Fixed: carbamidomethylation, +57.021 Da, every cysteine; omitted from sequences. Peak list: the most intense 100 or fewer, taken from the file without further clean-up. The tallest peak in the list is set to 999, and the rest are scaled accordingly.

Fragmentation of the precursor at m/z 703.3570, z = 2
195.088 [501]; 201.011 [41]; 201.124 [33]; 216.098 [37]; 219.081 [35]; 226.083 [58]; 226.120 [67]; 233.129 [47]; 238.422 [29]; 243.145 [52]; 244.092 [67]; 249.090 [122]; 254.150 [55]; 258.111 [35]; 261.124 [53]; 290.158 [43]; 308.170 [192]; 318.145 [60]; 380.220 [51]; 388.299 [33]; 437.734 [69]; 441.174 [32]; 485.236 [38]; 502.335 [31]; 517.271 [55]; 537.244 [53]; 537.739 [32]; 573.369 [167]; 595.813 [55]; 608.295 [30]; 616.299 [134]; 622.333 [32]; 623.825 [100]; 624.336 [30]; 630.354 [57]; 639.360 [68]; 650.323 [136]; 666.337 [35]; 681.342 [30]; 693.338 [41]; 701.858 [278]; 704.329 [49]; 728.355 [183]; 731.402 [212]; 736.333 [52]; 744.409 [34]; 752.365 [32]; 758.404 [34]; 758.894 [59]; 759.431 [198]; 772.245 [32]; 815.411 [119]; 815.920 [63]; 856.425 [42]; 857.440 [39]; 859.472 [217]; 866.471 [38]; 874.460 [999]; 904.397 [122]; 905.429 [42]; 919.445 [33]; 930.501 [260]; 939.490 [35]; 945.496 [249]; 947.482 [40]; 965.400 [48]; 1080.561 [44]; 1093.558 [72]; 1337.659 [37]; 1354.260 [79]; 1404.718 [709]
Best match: SAGPYAQTIDNLR [90%]
Modified residues: none
Formula: C60H96N18O21
Matched intensity: 13%
Bond coverage: 7 of 12
Protein: Succinate--CoA ligase [ADP-forming] subunit alpha, mitochondrial (BJF96_g9706, A0A2J8DGA1)
Termini: one end was not made by the enzyme
Identified fragments:
m/z 216.098: b3
m/z 517.271: y4
m/z 595.813: y10++
m/z 630.354: y5
m/z 731.402: y6
m/z 859.472: y7
m/z 930.501: y8
m/z 1093.558: y9

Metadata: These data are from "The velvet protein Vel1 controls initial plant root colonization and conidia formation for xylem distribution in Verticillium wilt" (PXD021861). Origin (species): Verticillium dahliae JR2. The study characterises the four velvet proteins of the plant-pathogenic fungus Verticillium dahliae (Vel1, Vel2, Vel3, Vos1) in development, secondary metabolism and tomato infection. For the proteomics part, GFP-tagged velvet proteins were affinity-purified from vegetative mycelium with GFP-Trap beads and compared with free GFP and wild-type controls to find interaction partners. Protein cleavage by trypsin. Acquired on Q Exactive HF. Fragments with a clear isotope pattern were recalculated as singly charged ions.